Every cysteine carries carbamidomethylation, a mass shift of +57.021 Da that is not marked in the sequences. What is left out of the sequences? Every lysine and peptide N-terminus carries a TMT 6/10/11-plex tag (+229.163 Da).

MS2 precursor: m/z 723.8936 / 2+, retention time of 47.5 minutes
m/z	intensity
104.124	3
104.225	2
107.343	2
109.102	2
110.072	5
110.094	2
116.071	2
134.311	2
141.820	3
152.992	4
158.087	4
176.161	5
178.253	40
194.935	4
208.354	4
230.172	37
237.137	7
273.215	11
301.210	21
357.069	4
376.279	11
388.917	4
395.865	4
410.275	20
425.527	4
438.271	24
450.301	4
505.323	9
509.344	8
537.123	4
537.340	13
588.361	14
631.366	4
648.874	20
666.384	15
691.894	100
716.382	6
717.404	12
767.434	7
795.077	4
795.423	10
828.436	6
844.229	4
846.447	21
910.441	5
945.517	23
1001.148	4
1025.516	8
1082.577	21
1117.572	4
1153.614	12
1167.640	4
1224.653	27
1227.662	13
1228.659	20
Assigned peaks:
376.279,y1 +K
505.323,y2 +E
910.441,y5 +EEM(ox)
301.210,b1 +A
438.271,b2 +H
537.340,b3 +V
666.384,b4 +E
795.423,b5 +E
588.361,y3-CH4SO
717.404,y4-CH4SO
846.447,y5-CH4SO
945.517,y6-CH4SO
1082.577,y7-CH4SO
273.215,a1
410.275,a2
509.344,a3
767.434,a5
691.894,precursor-CH4SO++
110.072,imm. H
230.172,intact tag
Assignment: AHVEEM(ox)EK
Confidence in the match: 99%
Modified residues: oxidation on M6 | Monoisotopic mass: 1445.7590 Da | Share of listed intensity explained: 61% | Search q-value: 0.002 | Protein: DNA gyrase subunit A (gyrA, B8FXX1) | Taxon: Desulfitobacterium hafniense | Measured neutral mass: 1445.773 Da | Order not fixed by the main ion series: none

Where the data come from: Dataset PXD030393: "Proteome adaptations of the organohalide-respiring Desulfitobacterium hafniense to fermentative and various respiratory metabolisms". The sample is from Desulfitobacterium hafniense DCB-2. Sample details: strain: DCB-2; material: cells; extract: OFF-Gel peptide fraction; fraction: 03. The peptides come from proteins digested with trypsin. Instrument used: Orbitrap Fusion Lumos. Fragmentation used: HCD.